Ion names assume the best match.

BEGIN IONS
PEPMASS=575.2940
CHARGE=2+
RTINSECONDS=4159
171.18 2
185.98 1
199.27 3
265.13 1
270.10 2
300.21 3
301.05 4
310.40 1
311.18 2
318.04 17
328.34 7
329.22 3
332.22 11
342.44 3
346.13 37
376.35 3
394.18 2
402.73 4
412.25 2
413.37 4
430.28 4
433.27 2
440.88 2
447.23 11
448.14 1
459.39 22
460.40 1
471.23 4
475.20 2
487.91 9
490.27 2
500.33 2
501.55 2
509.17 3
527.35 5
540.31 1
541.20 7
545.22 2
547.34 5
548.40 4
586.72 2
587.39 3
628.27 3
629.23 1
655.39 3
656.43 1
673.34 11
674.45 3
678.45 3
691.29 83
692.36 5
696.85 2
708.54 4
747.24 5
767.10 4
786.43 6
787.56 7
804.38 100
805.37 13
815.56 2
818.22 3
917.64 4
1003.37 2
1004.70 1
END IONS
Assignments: y3 +GKK (332.22), y4 +D (447.23), y6 +DE (691.29), y7 +L (804.38), y7^2 (402.73), y9^2 +GL (487.91), b3 +[Formyl]-FGL (346.13), b7 (818.22), y4-NH3 (430.28), y6-H2O (673.34), y7-H2O (786.43), a3 (318.04), y8^2 or b4 (459.39), y4 iso1 (448.14), y6-H2O iso1 (674.45), y6 iso1 (692.36), y7 iso1 (805.37)
Suggested sequence: [Formyl]-FGLLDEDGKK 90%
Mods: formylation on the N-terminus; Chemical formula: C51H80N12O18; Monoisotopic mass: 1148.5714 Da; Mass error: +1.8 ppm; Share of listed intensity explained: 72%; Backbone bonds with an ion: 5 of 9; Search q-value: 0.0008

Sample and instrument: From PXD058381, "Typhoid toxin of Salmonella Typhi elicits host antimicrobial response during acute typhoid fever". The sample was obtained from Homo sapiens. Conditions of this sample: material: blood plasma, immunodepleted of 14 abundant proteins. The digestion used trypsin. Instrument and fragmentation method: LTQ Orbitrap Elite, CID. Expect fragment mass errors of up to 0.5 m/z.